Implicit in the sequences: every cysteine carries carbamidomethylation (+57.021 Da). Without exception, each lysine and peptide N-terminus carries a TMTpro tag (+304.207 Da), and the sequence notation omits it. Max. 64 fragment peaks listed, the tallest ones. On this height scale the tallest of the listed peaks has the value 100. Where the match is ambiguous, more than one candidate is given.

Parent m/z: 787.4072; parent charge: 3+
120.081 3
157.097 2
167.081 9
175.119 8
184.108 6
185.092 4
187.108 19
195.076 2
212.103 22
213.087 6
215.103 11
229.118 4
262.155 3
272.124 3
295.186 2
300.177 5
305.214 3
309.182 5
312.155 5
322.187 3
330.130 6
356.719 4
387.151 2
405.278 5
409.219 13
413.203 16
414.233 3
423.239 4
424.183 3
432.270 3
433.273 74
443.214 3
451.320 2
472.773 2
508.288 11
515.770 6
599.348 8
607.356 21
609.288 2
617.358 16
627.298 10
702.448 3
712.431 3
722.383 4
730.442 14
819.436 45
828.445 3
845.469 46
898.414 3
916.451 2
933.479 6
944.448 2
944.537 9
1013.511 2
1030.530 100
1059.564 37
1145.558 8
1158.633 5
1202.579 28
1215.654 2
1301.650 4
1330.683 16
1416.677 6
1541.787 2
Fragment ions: 120.081 = imm. F, 157.097 = internal VG, 167.081 = internal PS-H2O, 175.119 = y1, 184.108 = internal PN-CO, 185.092 = internal PS, 187.108 = internal VS, 212.103 = internal PN, 213.087 = internal DP, 215.103 = internal DV, 229.118 = internal LD, 272.124 = internal DVG, 305.214 = tag ion, 312.155 = internal PDV, 322.187 = y2, 330.130 = internal DVD, 387.151 = internal DVGD, 405.278 = a1, 409.219 = y3, 413.203 = internal PSLD, 424.183 = internal DPNP, 433.273 = b1, 443.214 = internal LDVD, 508.288 = y4, 515.770 = y9²⁺, 599.348 = b3-H2O, 607.356 = y5, 617.358 = b3, 627.298 = internal PSLDVD, 702.448 = a4, 712.431 = b4-H2O, 722.383 = y6, 730.442 = b4, 819.436 = y7, 828.445 = b5-NH3, 845.469 = b5, 916.451 = y8-NH3, 933.479 = y8, 944.537 = b6, 1013.511 = y9-NH3, 1030.530 = y9, 1059.564 = b7, 1145.558 = y10, 1158.633 = b8, 1202.579 = y11, 1215.654 = b9, 1301.650 = y12, 1330.683 = b10, 1416.677 = y13, 1541.787 = b12
ID: QPSLDVDVGDPNPDVVSFR
Chance of being right: 0.99
Modifications: only the fixed ones
Chemical formula: C97[13C]7H163N25[15N]2O35
Calculated mass: 2359.1980 Da
Source protein: Dual specificity calcium/calmodulin-dependent 3',5'-cyclic nucleotide phosphodiesterase 1B (Pde1b, Q01065)
Residues: 463-481
Species: Mus musculus
Residues the ladder does not order: P2-S3

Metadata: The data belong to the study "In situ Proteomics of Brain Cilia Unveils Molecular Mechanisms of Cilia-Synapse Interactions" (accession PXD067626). Organism: Mus musculus. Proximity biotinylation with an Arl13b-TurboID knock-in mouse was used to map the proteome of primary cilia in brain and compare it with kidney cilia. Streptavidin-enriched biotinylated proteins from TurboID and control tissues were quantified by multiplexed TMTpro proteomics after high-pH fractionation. The sample: extract: streptavidin-enriched biotinylated proteins; fraction: fraction 3. The proteins were cleaved with trypsin. Fragmentation used: HCD.